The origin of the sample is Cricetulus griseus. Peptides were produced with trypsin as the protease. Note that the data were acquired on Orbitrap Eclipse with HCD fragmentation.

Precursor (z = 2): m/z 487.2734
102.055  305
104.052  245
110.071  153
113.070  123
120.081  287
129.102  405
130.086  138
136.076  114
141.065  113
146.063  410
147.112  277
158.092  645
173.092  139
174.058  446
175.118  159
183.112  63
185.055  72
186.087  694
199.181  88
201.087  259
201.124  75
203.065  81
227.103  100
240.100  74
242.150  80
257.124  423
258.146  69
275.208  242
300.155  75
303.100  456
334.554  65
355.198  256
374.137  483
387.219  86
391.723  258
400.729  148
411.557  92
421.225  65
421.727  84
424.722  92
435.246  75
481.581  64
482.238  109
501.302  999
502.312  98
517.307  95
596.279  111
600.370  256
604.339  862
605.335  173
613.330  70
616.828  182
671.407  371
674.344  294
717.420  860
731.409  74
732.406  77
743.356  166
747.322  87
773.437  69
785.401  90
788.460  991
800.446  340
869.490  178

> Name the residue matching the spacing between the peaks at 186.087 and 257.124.
The difference is 71.037, which corresponds to alanine (A), residue mass 71.037.

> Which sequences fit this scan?
NAALSTQLR - 99%

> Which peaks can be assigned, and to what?
788.46 [y7]; 604.34 [y5]; 717.42 [y6]; 186.09 [b2]; 158.09 [a2]; 257.12 [b3]; 175.12 [y1]; 517.31 [y4]; 240.10 [b3-NH3]

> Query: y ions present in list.
y1, y4, y5, y6 and y7.

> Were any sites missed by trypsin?
Zero missed sites.

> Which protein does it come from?
Glutamine--tRNA ligase (H671_4g13282, A0A061I7C5), residues 26 to 34 (shared; other genes: 1).